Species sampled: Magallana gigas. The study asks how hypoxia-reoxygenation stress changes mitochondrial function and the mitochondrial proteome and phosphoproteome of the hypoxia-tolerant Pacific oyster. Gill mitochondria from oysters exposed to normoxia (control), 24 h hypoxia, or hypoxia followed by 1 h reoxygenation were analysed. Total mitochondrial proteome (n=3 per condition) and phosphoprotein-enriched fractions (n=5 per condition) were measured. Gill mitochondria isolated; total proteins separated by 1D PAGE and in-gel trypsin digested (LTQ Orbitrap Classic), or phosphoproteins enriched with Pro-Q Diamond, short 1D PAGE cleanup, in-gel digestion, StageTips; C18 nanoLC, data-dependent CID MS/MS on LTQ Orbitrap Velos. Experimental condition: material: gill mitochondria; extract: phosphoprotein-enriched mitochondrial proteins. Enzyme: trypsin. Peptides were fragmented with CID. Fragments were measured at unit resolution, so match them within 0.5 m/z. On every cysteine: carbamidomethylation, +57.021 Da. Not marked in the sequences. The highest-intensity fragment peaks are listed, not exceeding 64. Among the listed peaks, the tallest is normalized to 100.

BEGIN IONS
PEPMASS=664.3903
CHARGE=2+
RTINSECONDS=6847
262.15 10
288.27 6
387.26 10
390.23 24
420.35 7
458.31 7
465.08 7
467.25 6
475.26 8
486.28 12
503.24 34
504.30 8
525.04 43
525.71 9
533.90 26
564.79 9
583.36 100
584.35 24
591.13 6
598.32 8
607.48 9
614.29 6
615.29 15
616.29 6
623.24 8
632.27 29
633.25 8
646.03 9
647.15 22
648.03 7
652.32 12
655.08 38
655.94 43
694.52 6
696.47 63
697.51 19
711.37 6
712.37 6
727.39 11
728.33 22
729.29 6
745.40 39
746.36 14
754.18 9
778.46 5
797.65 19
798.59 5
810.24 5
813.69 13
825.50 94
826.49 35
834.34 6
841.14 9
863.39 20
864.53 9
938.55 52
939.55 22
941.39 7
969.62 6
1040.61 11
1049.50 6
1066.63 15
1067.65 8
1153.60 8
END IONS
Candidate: FNQLELPVVLR, confident
PTMs: none; Theoretical neutral mass: 1326.7660 Da; Precursor error: +0.1 ppm; Backbone bonds with an ion: 9 of 10; Neutral mass: 1326.766 Da; Order not fixed by the main ion series: F1-N2
Fragment annotation:
m/z 288.27: y2
m/z 387.26: y3
m/z 486.28: y4
m/z 583.36: y5
m/z 696.47: y6
m/z 825.50: y7
m/z 938.55: y8
m/z 1066.63: y9
m/z 533.90: y9(2+)
m/z 262.15: b2
m/z 390.23: b3
m/z 503.24: b4
m/z 632.27: b5
m/z 745.40: b6
m/z 941.39: b8
m/z 1040.61: b9
m/z 1153.60: b10
m/z 614.29: b5-H2O
m/z 615.29: b5-NH3
m/z 727.39: b6-H2O
m/z 728.33: b6-NH3
m/z 475.26: a4
m/z 655.08: precursor-H2O(2+)
m/z 504.30: b4 isotope
m/z 584.35: y5 isotope
m/z 616.29: b5-NH3 isotope
m/z 633.25: b5 isotope
m/z 697.51: y6 isotope
m/z 729.29: b6-NH3 isotope
m/z 746.36: b6 isotope
m/z 826.49: y7 isotope
m/z 939.55: y8 isotope
m/z 1067.65: y9 isotope